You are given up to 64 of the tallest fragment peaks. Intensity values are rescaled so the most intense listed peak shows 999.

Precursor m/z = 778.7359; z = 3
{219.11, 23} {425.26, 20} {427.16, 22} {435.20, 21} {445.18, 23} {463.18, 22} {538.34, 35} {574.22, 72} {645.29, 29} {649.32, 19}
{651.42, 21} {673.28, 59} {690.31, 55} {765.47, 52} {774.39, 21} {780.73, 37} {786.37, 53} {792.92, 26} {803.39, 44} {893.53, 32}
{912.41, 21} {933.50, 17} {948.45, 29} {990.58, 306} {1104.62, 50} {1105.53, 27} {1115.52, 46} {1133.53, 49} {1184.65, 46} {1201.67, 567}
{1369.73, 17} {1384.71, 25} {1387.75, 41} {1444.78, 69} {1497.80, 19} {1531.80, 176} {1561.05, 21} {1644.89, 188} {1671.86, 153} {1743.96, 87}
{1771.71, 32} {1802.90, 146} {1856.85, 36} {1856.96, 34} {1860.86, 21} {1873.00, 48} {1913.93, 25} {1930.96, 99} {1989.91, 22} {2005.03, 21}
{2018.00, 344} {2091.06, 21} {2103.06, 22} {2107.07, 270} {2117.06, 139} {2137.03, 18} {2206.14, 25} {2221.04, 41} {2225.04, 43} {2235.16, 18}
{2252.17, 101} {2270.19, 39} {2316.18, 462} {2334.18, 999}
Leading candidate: QVSM[Oxidation]EVISGWPNPQNLLHIR - confident, 99%
Mods: oxidation on M4
Elemental formula: C103H164N30O30S
Calculated monoisotopic mass: 2333.1950 Da
Precursor mass error: -3.9 ppm
Bonds covered: 16 of 19
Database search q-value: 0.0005
Taxon: Mus musculus
Observed mass: 2333.186 Da
Ions assigned: 425.26 y3, 538.34 y4, 651.42 y5, 765.47 y6, 893.53 y7, 990.58 y8, 1104.62 y9, 1201.67 y10, 1387.75 y11, 1444.78 y12, 1531.80 y13, 1644.89 y14, 1743.96 y15, 1873.00 y16, 2107.07 y18, 2206.14 y19, 690.31 b6, 803.39 b7, 1133.53 b10, 1184.65 y10-NH3, 445.18 b4-NH3, 574.22 b5-NH3, 673.28 b6-NH3, 786.37 b7-NH3, 1115.52 b10-H2O, 1105.53 a10, 463.18 VSM[Oxidation]E internal

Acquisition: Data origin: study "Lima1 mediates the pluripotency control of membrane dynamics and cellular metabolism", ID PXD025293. Taxonomy: Mus musculus. The study examines the role of Lima1 in mouse embryos and pluripotent stem cells, including its control by the naive pluripotency circuit and its function in membrane blebbing and mitochondrial energetics. This proteomics dataset identifies potential Lima1 interactors by proximity-dependent biotinylation followed by enrichment of biotinylated peptides. The sample: treatment: proximity-dependent biotinylation of Lima1 interactors; extract: anti-biotin antibody enrichment of biotinylated peptides. Proteolytic enzyme: trypsin. The instrument in this experiment was timsTOF Pro. Fragment peaks have been charge-reduced to 1+ wherever their charge could be determined.